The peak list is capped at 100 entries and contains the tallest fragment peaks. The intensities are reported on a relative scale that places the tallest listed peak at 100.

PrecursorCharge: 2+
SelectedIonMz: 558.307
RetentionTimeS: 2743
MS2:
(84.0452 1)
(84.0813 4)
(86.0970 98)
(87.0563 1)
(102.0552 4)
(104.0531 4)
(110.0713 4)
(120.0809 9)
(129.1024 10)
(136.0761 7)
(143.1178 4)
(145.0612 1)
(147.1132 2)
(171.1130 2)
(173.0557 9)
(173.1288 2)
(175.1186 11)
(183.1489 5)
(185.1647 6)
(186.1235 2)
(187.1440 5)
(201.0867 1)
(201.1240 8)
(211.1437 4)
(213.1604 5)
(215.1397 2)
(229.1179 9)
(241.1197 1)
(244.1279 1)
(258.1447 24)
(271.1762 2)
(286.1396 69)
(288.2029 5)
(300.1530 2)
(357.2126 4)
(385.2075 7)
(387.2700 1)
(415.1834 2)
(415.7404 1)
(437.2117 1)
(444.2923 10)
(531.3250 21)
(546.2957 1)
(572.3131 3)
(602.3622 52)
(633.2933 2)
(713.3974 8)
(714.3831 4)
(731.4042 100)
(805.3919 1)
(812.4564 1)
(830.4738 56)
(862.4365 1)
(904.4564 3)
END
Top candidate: DGLVEASGVLR
Confidence: 0.99
Modified residues: none
Elemental formula: C47H82N14O17
Calculated monoisotopic mass: 1114.5982 Da
Matched intensity: 87%
Cleavages seen: 9 of 10
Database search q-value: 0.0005
Protein match: Fumarate hydratase class II (fumC, Q0RCP9)
Protein positions: 285-295
Organism: Frankia alni
Measured neutral mass: 1114.599 Da
Order not shown by the fragments: D1-G2
Peak assignments: 84.0452: imm(E-H2O), 86.0970: imm(L/I), 102.0552: imm(E), 143.1178: int GL-CO, 145.0612: a2+, 171.1130: int GL, 173.0557: b2+, 175.1186: y1+, 185.1647: int LV-CO, 201.0867: int EA, 201.1240: int VE-CO, 213.1604: int LV, 229.1179: int VE, 244.1279: int SGV, 258.1447: a3+, 271.1762: y2-NH3+, 286.1396: b3+, 288.2029: y2+, 300.1530: int VEA, 357.2126: a4+, 385.2075: b4+, 387.2700: y3+, 415.7404: y8++, 444.2923: y4+, 531.3250: y5+, 602.3622: y6+, 713.3974: y7-H2O+, 714.3831: y7-NH3+, 731.4042: y7+, 812.4564: y8-H2O+, 830.4738: y8+

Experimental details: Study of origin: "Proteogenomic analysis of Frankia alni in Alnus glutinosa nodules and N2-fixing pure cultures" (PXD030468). organism=Frankia alni. Recorded for this sample: strain: ACN14a. Protease for the digest: trypsin. Data acquired on Q Exactive HF.